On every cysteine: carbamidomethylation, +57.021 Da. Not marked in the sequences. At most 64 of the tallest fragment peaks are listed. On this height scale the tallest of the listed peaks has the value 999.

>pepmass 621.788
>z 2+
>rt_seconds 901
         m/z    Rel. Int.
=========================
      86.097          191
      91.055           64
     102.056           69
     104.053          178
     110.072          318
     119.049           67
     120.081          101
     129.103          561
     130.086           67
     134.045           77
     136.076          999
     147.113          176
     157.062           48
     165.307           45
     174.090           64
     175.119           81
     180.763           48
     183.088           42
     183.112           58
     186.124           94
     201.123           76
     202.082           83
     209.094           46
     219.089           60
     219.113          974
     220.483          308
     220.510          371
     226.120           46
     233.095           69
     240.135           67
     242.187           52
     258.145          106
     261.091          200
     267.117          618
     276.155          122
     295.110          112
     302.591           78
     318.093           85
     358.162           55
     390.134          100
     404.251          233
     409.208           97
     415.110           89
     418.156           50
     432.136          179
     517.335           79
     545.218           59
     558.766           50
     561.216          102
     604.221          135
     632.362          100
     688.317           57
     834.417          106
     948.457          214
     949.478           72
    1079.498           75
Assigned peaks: 147.113 y1; 276.155 y2; 404.251 y3; 517.335 y4; 632.362 y5; 834.417 y7; 948.457 y8; 1079.498 y9; 295.110 b2; 129.103 y1-H2O; 130.086 y1-NH3; 258.145 y2-H2O; 267.117 a2; 202.082 int NS; 242.187 int IK; 318.093 int SDD; 432.136 int NSDD; 86.097 imm(L/I); 102.056 imm(E); 104.053 imm(M); 136.076 imm(Y)
ID: YMNSDDIKEK
Estimated confidence: 99%
PTMs: none; Formula: C52H83N13O20S; Matched intensity: 51%; Stretches of unproven order: S4-D5

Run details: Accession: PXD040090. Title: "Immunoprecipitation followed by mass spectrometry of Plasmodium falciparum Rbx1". The origin of the sample is Plasmodium falciparum 3D7. Interaction partners of the Plasmodium falciparum RING-box protein Rbx1 were identified by Myc-Trap immunoprecipitation from parasites episomally expressing myc-tagged PfRbx1. Wild type D10 parasites processed the same way served as the control, with three experiments each. Recorded for this sample: genotype: episomal PfRbx1-myc expression; treatment: Myc-Trap immunoprecipitation; extract: anti-Myc immunoprecipitate eluate. The proteins were cleaved with trypsin. MS/MS on Q Exactive HF, fragmentation by HCD.